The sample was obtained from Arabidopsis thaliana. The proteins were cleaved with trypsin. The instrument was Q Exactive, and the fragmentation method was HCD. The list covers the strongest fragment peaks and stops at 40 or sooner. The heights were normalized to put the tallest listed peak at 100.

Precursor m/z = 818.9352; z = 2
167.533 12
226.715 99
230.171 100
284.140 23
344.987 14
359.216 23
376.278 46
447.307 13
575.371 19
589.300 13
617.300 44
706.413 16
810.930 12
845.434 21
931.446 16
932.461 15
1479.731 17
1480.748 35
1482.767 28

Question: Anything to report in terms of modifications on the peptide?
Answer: Yes, modified as follows: a TMT 6/10/11-plex tag on the N-terminus and a TMT 6/10/11-plex tag on K10.

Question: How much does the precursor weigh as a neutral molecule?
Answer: It is 1635.856 Da, since (m/z − 1.00728) × 2 gives that value.

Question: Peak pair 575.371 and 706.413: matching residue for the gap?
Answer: gap=131.042; residue=methionine (M); residue mass=131.040

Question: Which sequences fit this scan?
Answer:
1. [TMT6plex]-EEEINSMQAK[TMT6plex], 0.90

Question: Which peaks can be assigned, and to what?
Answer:
230.171 → cleaved tag
359.216 → b1+
376.278 → y1+
447.307 → y2+
575.371 → y3+
589.300 → a3+
617.300 → b3+
706.413 → y4+
931.446 → b6+
932.461 → b6+ iso1

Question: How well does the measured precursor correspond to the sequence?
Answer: The error is +0.9 ppm, given a calculated m/z of 818.9345.